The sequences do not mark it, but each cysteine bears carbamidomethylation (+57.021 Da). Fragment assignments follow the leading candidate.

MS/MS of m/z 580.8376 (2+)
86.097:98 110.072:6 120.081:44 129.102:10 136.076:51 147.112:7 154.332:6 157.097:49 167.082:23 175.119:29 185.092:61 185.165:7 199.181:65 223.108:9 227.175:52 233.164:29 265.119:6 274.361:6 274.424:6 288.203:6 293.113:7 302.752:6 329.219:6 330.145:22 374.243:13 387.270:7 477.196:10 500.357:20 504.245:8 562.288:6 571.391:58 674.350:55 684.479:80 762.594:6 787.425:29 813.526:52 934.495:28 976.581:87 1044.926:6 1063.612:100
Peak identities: y1 175.12, y2 288.20, y3 387.27, y4 500.36, y5 571.39, y6 684.48, y7 813.53, y8 976.58, y9 1063.61, b2 185.09, b4 477.20, b2-H2O 167.08, b3-H2O 330.15, a2 157.10, int(YE-CO) 265.12, int(YE) 293.11, immonium L/I 86.10, immonium Y 136.08
Best candidate: PSYELALVLR
ID confidence: 0.99
Molecular formula: C54H89N13O15; Monoisotopic mass: 1159.6601 Da; Cleavages seen: 9 of 9; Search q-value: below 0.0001; Source protein: Small ribosomal subunit protein bS6m (mRpS6, Q9VZD5); Protein positions: 2-11; Organism: Drosophila melanogaster; Order not shown by the fragments: none

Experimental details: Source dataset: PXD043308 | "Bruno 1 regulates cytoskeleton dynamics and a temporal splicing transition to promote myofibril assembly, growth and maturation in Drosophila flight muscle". Sample source (organism): Drosophila melanogaster. Recorded for this sample: material: flight muscle. The enzyme used for digestion was trypsin. The peptide ions were fragmented by HCD; the mass spectrometer was Q Exactive HF.